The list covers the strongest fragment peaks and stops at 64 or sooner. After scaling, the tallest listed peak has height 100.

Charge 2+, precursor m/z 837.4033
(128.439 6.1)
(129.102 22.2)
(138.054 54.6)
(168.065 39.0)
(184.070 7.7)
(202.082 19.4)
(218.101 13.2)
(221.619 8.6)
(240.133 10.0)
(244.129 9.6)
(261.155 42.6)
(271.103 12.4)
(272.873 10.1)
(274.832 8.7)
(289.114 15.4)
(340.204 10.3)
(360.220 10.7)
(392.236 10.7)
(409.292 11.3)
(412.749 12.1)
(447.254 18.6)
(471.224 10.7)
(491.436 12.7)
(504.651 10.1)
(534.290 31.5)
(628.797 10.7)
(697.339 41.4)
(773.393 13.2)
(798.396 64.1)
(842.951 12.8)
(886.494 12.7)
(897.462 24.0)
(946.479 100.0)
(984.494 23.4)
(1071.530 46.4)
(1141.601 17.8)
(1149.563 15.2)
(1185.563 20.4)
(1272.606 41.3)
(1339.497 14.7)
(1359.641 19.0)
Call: ISNSSNSSVTYSSVNK - 99%
Explained intensity: 54%
Backbone bonds with an ion: 12 of 15
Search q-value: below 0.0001
Protein: Uncharacterized protein (MEDL_67375, A0A8S3VPT3)
Residues: 29-44
Protein's organism: Mytilus edulis
Order taken from the database: I1-N3, N15-K16
Assignments:
- y2, 261.155
- y3, 360.220
- y4, 447.254
- y5, 534.290
- y6, 697.339
- y7, 798.396
- y8, 897.462
- y9, 984.494
- y10, 1071.530
- y11, 1185.563
- y12, 1272.606
- y13, 1359.641
- y1-H2O, 129.102
- y2-NH3, 244.129
- b5-H2O, 471.224
- internal SN-H2O, 184.070
- internal SN, 202.082
- internal SNS-H2O, 271.103
- internal SNS, 289.114

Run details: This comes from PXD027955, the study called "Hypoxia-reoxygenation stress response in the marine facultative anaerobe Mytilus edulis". This sample is of Mytilus edulis origin. Sample conditions: material: digestive gland mitochondria; extract: phosphoprotein enrichment; treatment: hypoxia-reoxygenation (10 min anoxia, 15 min reoxygenation). Peptides were generated by digestion with trypsin. Mass spectrometer: Q Exactive.